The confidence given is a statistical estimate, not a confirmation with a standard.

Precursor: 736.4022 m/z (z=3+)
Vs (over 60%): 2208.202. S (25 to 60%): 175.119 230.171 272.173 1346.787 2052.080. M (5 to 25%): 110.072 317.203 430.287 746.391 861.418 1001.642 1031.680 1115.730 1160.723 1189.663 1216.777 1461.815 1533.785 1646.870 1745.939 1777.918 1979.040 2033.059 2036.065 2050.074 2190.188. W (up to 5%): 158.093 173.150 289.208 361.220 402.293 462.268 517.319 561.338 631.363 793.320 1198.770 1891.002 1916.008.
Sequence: [TMT6plex]-SISNDDGEEK[TMT6plex]IVTSVR 99%
PTMs: a TMT 6/10/11-plex tag on the N-terminus and a TMT 6/10/11-plex tag on K10 | Taxon: Homo sapiens | Stretches of unproven order: G7-E8, S14-V15
Peak assignments: y1 175.119, y3 361.220, y4 462.268, y5 561.338, y7 1031.680, y8 1160.723, y10 1346.787, y11 1461.815, y14 1777.918, y15 1891.002, b1 317.203, b2 430.287, b3 517.319, b4 631.363, b5 746.391, b6 861.418, b10 1533.785, b11 1646.870, b12 1745.939, y1-NH3 158.093, b14-H2O 1916.008, a1 289.208, a2 402.293, whole tag 230.171

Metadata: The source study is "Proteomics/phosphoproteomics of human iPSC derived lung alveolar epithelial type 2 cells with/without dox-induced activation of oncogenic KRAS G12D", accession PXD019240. Derived from Homo sapiens. Sample details: strain: iPSC line with NKX2-1 GFP and SFTPC tdTomato reporters; material: iPSC-derived alveolar epithelial type 2 cells; genotype: doxycycline-inducible KRAS G12D in AAVS1; extract: whole proteome; tmt mix: doxycycline vs vehicle. Proteins were subjected to digestion with trypsin. Instrument used: Q Exactive HF-X. Fragment peaks have been charge-reduced to 1+ wherever their charge could be determined.